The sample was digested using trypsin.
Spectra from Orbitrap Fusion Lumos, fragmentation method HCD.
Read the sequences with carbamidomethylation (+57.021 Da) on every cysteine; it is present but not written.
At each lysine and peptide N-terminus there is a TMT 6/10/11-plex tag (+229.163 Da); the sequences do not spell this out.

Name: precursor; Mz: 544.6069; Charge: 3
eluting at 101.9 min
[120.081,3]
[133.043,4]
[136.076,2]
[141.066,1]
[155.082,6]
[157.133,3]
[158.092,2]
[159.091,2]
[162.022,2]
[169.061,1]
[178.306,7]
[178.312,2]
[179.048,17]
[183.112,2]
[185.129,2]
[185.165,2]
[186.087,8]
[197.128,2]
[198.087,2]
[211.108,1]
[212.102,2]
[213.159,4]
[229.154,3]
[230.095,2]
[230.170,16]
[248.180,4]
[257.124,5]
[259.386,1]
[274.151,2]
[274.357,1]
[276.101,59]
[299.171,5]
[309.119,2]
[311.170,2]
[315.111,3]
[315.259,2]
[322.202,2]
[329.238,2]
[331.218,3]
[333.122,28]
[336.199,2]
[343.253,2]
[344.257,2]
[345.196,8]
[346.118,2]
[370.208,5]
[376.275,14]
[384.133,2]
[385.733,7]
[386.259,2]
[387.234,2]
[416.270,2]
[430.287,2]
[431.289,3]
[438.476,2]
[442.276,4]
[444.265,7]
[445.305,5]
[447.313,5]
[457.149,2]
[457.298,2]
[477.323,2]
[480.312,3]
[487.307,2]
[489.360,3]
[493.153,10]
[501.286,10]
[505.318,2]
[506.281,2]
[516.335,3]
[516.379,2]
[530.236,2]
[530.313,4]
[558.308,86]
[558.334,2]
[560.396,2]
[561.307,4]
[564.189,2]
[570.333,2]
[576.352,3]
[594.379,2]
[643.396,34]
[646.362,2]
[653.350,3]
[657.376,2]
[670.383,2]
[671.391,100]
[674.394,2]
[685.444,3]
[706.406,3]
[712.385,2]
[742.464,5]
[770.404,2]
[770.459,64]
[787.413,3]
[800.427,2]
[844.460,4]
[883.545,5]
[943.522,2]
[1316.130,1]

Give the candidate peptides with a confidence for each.
DVGGIVLANACGPC
Conf.: confident

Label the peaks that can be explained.
133.043 is immonium C(cam), 155.082 is int GP, 157.133 is int LA-CO, 158.092 is int AN-CO, 179.048 is y1, 185.129 is int LA, 185.165 is int IV-CO, 186.087 is int AN, 213.159 is int IV, 230.170 is cleaved tag, 257.124 is int ANA, 276.101 is y2, 299.171 is int LAN, 315.111 is y3-H2O, 333.122 is y3, 345.196 is b1, 346.118 is int NAC, 370.208 is int LANA, 416.270 is a2, 444.265 is b2, 493.153 is y4, 501.286 is b3, 530.313 is a4, 558.308 is b4, 564.189 is y5, 643.396 is a5, 671.391 is b5, 742.464 is a6, 770.459 is b6, 883.545 is b7

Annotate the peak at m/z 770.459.
That peak, m/z 770.459, is b6: the first 6 residues (DVGGIV), charge 1+.

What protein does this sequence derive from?
Aconitate hydratase, mitochondrial (Aco2, Q99KI0), residues 438 to 451.

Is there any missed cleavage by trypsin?
Missed sites: 0.